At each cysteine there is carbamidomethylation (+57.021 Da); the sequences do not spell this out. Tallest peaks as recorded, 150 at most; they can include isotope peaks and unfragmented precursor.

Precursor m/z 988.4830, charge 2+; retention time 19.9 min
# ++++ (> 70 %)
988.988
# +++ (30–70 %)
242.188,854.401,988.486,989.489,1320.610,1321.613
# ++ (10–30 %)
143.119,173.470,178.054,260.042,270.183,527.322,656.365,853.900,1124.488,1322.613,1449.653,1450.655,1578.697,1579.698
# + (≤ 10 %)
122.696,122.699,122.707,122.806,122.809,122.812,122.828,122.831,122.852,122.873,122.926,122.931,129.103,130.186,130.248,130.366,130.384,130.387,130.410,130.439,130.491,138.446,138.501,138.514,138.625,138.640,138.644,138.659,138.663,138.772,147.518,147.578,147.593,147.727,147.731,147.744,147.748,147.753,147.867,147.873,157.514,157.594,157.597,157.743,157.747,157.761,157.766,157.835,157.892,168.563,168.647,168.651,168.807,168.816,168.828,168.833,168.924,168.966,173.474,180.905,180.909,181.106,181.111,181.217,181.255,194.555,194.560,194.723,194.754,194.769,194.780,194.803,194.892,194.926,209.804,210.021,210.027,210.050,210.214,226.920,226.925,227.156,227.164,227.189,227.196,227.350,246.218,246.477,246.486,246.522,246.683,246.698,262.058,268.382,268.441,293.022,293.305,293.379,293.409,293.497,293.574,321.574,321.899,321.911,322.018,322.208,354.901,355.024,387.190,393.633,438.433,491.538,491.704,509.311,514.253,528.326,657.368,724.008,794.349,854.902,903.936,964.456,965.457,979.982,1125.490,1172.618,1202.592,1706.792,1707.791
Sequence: unidentified
Measured neutral mass: 1974.951 Da

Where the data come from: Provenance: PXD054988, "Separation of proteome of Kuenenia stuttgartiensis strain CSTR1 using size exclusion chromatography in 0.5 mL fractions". Sampled organism(s): Candidatus Kuenenia stuttgartensis. Sample details: run type: fraction series; strain: CSTR1; material: cell extract; extract: size exclusion fraction F4 (0.5 mL); fraction: F4. Protease for the digest: trypsin. Setup: Orbitrap Fusion, HCD.